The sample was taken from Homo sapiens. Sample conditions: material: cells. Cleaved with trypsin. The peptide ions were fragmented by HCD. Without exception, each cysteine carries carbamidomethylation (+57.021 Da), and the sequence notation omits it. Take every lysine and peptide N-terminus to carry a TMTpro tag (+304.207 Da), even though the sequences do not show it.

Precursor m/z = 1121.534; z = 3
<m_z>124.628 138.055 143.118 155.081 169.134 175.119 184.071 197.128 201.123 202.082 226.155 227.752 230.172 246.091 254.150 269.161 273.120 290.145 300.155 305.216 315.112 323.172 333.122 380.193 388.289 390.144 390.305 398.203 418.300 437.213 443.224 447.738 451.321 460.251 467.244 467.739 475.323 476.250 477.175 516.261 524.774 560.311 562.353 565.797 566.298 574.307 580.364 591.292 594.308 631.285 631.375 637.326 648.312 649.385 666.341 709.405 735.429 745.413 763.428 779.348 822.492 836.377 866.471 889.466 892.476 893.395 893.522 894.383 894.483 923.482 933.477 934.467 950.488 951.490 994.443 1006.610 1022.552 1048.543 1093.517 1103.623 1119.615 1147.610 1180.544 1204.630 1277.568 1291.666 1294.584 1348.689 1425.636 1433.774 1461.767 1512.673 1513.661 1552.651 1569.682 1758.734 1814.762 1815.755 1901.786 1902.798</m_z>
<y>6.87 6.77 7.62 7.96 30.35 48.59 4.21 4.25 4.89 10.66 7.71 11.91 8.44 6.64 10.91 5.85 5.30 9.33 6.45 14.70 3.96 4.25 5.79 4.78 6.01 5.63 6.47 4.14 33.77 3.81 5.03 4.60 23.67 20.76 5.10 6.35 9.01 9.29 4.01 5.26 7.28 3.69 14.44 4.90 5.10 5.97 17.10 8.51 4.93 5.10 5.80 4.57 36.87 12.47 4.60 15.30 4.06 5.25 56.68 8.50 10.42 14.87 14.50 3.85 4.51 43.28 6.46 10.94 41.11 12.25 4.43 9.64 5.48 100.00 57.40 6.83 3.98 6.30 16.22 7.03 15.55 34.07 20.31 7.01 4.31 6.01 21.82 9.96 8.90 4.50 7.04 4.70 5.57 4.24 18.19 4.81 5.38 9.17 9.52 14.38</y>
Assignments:
y1 +R 175.119
y2 +D 290.145
y4 +GL 460.251
y5 +M 591.292
y6 +G 648.312
y7 +M 779.348
y8 +G 836.377
y9 +G 893.395
y10 +T 994.443
y11 +V 1093.517
y12 +S 1180.544
y13 +N 1294.584
y14 +M 1425.636
y15 +S 1512.673
y16 +G 1569.682
y19 +GGM 1814.762
y20 +S 1901.786
b1 +I 418.300
b2 +G 475.323
b3 +S 562.353
b4 +S 649.385
b5 +N 763.428
b7 +MG 951.490
b8 +P 1048.543
b9 +V 1147.610
b10 +G 1204.630
b11 +S 1291.666
b12 +G 1348.689
b13 +I 1461.767
y2-NH3 273.120
y4-NH3 443.224
y6-NH3 631.285
y13-NH3 1277.568
y16-NH3 1552.651
b4-H2O 631.375
b5-H2O 745.413
b7-H2O 933.477
b7-NH3 934.467
a1 390.305
a5 735.429
a9 1119.615
a13 1433.774
int(GP) 155.081
int(PV-CO) 169.134
int(SN-H2O) 184.071
int(PV) 197.128
int(IS) 201.123
int(SN) 202.082
int(NM) 246.091
int(GPV) 254.150
int(SNM-H2O) 315.112
int(SNM) 333.122
int(SNMG) 390.144
int(PVGSG) 398.203
intact tag 305.216
y19 M+1 1815.755
y20 M+1 1902.798
Possible sequences:
- IGSSNMGPVGSGISGGMGSMNSVTGGMGMGLDR | probable
Modifications: only the fixed ones; Share of listed intensity explained: 71%; Backbone bonds with an ion: 28 of 32; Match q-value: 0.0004; From protein: Myelin expression factor 2 (MYEF2, Q9P2K5); Species: Homo sapiens